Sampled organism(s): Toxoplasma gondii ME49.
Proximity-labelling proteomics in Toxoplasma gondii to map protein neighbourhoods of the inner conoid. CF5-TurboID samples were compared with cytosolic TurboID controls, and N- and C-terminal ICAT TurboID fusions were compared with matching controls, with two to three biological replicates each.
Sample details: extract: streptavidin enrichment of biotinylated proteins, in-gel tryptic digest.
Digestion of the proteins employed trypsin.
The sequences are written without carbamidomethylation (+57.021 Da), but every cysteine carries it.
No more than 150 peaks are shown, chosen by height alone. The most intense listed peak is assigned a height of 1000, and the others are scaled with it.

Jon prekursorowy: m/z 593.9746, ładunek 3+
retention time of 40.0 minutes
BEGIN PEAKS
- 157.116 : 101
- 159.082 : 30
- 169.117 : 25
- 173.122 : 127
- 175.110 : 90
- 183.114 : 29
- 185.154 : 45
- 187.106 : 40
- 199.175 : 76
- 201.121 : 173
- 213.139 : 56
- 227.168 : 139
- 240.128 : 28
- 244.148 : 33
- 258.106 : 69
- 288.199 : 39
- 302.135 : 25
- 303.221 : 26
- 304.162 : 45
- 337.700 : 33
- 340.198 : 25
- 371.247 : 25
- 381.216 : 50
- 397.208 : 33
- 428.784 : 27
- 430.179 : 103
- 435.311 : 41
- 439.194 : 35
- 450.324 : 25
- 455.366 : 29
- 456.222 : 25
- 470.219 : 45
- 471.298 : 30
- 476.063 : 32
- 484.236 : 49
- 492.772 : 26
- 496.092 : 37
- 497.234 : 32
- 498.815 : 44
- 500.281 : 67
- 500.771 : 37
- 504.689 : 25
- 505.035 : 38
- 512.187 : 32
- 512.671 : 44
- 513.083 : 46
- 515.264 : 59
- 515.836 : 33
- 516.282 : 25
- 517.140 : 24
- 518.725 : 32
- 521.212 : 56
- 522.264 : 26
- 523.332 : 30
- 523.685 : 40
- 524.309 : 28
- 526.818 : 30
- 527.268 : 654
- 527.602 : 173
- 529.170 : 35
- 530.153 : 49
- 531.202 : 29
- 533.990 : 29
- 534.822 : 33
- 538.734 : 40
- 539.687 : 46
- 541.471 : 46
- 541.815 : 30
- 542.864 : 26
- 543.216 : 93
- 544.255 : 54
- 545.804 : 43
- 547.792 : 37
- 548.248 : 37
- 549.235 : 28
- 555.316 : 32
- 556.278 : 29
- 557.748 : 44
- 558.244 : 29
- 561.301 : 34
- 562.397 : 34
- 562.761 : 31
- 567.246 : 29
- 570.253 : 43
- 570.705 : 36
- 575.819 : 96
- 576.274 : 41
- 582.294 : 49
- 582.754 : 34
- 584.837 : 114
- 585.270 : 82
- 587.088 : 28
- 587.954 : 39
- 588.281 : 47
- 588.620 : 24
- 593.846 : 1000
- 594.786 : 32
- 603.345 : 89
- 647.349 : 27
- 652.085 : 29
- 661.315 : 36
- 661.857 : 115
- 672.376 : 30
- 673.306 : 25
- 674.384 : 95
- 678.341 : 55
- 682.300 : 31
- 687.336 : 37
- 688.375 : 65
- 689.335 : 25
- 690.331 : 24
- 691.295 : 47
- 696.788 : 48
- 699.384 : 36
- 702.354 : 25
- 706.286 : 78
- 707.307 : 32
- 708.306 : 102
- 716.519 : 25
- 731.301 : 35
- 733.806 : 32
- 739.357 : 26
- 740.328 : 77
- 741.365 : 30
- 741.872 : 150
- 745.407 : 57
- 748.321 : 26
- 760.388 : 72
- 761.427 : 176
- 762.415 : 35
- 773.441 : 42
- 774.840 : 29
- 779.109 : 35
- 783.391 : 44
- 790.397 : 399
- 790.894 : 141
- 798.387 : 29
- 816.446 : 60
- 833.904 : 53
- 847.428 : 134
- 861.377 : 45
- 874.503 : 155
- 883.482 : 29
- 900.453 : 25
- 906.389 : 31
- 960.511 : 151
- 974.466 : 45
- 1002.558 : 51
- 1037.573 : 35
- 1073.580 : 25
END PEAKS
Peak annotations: 603.35 (y_5), 674.38 (y_6), 337.70 (y_6^2), 761.43 (y_7), 381.22 (y_7^2), 874.50 (y_8), 1037.57 (y_9), 661.86 (y_12^2), 741.87 (y_13^2), 790.40 (y_14^2), 527.27 (y_14^3), 833.90 (y_15^2), 556.28 (y_15^3), 201.12 (b_2), 906.39 (b_8), 183.11 (b_2-H2O), 706.29 (internal PCGDLY), 527.60 (y_14^3+i), 790.89 (y_14^2+i)
Proposed sequence: LSPCGDLYLSASVNKR
Conf.: 99%
Elemental formula: C76H126N22O25S | Error: +1.9 ppm | Backbone bonds with an ion: 9 of 15 | Organism: Toxoplasma gondii | Observed mass: 1778.902 Da | Stretches of unproven order: G5-L7, S12-R16